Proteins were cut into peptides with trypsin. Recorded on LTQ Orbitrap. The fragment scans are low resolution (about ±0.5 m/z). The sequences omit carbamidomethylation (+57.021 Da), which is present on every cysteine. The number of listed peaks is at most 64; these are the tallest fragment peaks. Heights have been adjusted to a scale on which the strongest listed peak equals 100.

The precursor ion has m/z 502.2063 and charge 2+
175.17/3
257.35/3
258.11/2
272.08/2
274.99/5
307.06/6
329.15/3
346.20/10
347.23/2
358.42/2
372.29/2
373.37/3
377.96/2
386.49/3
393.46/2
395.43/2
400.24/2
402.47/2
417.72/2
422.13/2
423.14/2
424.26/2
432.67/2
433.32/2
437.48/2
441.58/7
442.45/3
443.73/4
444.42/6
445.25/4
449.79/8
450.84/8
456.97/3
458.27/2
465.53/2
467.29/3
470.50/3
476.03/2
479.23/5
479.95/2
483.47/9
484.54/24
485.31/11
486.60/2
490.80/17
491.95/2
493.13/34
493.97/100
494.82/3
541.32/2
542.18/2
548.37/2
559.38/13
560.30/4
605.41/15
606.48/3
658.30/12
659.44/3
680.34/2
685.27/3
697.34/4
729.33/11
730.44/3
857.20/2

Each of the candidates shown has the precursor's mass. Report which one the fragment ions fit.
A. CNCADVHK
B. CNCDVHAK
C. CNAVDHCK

CNAVDHCK, choice C. The counts of b and y ions that match are 4 for A, 5 for B and 12 for C.

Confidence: 0.99
Ions assigned:
ion	m/z
y2	307.06
b3-NH3	329.15
b3	346.20
y3	444.42
p-H2O++	493.13
y4-H2O	541.32
y4	559.38
y5	658.30
y5 M+1	659.44
b6	697.34
y6	729.33
y6 M+1	730.44